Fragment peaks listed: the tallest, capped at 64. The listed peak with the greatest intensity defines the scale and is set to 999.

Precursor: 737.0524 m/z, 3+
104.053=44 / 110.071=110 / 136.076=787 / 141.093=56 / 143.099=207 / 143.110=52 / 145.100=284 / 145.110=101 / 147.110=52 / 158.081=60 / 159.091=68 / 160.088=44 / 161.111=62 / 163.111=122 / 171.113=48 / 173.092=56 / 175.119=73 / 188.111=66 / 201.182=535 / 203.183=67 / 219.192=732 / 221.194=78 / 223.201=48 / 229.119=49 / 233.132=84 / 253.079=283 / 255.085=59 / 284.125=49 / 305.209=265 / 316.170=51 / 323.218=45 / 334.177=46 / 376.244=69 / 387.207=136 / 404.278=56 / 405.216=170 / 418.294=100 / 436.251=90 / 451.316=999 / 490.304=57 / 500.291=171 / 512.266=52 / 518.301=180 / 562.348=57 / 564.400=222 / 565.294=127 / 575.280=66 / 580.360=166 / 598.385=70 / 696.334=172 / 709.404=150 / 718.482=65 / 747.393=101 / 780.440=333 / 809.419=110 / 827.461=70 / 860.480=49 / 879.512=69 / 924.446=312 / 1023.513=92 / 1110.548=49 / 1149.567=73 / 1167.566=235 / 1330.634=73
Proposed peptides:
1. [iTRAQ8plex]-MEMIDVSGYVAEEK[iTRAQ8plex] (99%)
Theoretical neutral mass: 2208.1268 Da
Precursor mass error: +3.9 ppm
Explained intensity: 45%
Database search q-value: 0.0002
Protein match: Lon protease homolog, mitochondrial (C7M84_011151, A0A3R7QKR6)
Residues: 723-736
Neutral mass: 2208.135 Da
Order not fixed by the main ion series: none
Interpreted peaks:
104.053=44 <immonium M> / 110.071=110 <unknown> / 136.076=787 <immonium Y> / 141.093=56 <unknown> / 143.099=207 <unknown> / 143.110=52 <unknown> / 145.100=284 <unknown> / 145.110=101 <unknown> / 147.110=52 <unknown> / 158.081=60 <unknown> / 159.091=68 <unknown> / 160.088=44 <unknown> / 161.111=62 <unknown> / 163.111=122 <unknown> / 171.113=48 <internal VA> / 173.092=56 <unknown> / 175.119=73 <unknown> / 188.111=66 <unknown> / 201.182=535 <unknown> / 203.183=67 <unknown> / 219.192=732 <unknown> / 221.194=78 <unknown> / 223.201=48 <unknown> / 229.119=49 <internal ID> / 233.132=84 <unknown> / 253.079=283 <unknown> / 255.085=59 <unknown> / 284.125=49 <unknown> / 305.209=265 <cleaved tag> / 316.170=51 <unknown> / 323.218=45 <unknown> / 334.177=46 <internal YVA> / 376.244=69 <unknown> / 387.207=136 <unknown> / 404.278=56 <unknown> / 405.216=170 <unknown> / 418.294=100 <unknown> / 436.251=90 <b1+> / 451.316=999 <y1+> / 490.304=57 <unknown> / 500.291=171 <unknown> / 512.266=52 <unknown> / 518.301=180 <unknown> / 562.348=57 <y2-H2O+> / 564.400=222 <unknown> / 565.294=127 <b2+> / 575.280=66 <unknown> / 580.360=166 <y2+> / 598.385=70 <unknown> / 696.334=172 <b3+> / 709.404=150 <y3+> / 718.482=65 <unknown> / 747.393=101 <unknown> / 780.440=333 <y4+> / 809.419=110 <b4+> / 827.461=70 <unknown> / 860.480=49 <unknown> / 879.512=69 <y5+> / 924.446=312 <b5+> / 1023.513=92 <b6+> / 1110.548=49 <b7+> / 1149.567=73 <unknown> / 1167.566=235 <b8+> / 1330.634=73 <b9+>

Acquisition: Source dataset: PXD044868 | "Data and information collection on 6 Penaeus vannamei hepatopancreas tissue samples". Organism(s): Penaeus vannamei. Sample conditions: material: hepatopancreas; treatment: white spot syndrome virus infection; time: 12 h post infection. Digestion of the proteins employed trypsin. Recorded on Q Exactive HF.